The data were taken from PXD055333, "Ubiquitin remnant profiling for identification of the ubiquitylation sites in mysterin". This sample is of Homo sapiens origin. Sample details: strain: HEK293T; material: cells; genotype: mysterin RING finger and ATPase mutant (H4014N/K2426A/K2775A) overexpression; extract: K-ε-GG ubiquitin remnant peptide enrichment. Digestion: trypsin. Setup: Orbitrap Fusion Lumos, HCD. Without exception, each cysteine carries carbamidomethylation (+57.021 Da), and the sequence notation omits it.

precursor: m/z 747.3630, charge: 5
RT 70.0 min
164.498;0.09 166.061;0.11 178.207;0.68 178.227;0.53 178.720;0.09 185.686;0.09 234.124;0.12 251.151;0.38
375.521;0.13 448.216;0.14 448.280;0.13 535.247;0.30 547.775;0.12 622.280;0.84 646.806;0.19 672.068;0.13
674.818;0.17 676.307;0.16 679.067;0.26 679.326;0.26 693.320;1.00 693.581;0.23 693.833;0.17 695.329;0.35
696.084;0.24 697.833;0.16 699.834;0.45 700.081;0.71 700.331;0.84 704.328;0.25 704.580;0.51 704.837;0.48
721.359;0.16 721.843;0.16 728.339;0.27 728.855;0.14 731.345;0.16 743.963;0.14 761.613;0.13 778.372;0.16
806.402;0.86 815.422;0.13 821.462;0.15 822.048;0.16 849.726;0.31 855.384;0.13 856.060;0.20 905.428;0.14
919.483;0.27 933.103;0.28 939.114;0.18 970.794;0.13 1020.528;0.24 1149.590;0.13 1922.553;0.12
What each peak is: 448.216: y4 | 535.247: y5 | 622.280: y6 | 693.320: y7 | 806.402: y8 | 919.483: y9 | 1020.528: y10 | 1149.590: y11 | 251.151: b2 | 547.775: b8++ | 778.372: b18+++ | 743.963: p-NH3^5
Leading candidate: LHTFESHK[GG]DEIFQVHWSPHNETILASSGTDR
Chance of being right: 90%
Monoisotopic mass: 3731.7717 Da
Mass error: +1.9 ppm
Share of listed intensity explained: 30%
Bonds covered: 11 of 30
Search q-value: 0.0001
Taxon: Homo sapiens
Measured neutral mass: 3731.779 Da
Residues the ladder does not order: L1-H2, T3-K8, D9-P18, H19-N20, G28-R31